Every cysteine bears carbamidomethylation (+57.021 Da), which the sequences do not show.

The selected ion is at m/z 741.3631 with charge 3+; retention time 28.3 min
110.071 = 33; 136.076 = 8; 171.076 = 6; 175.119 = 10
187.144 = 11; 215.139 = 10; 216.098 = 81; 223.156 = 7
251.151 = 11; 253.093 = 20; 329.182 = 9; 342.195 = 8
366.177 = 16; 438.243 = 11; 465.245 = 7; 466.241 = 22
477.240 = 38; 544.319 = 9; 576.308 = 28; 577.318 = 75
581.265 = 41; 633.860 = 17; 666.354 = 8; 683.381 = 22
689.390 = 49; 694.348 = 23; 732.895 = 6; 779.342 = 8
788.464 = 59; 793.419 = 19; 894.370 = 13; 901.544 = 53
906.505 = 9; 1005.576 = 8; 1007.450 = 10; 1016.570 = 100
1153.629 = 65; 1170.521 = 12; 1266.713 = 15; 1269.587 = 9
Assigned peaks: immonium H = 110.071; immonium Y = 136.076; y1 = 175.119; a2 = 223.156; b2 = 251.151; b3 = 366.177; y5 = 544.319
Match: HIDSAYTYQNEEQVGQAIR 60%; alternatively something unlisted 40%
Observed mass: 2221.067 Da
Probably co-isolated: SQIHDIVLVGGSTR, 2+, precursor 741.40. Ions: b2 = 216.098; b3 = 329.182; b4 = 466.241; y5 = 477.240; y6 = 576.308; b5 = 581.265; y7 = 689.390; b6 = 694.348; y8 = 788.464; b7 = 793.419; y9 = 901.544; b8 = 906.505; b9 = 1005.576; y10 = 1016.570; y11 = 1153.629; y12 = 1266.713

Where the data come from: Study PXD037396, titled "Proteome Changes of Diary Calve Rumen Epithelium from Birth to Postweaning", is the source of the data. The sample under study is from Bos taurus. Conditions of this sample: strain: Holstein; material: rumen epithelium. Digestion protease: trypsin. Instrument = Q Exactive HF; fragmentation = HCD.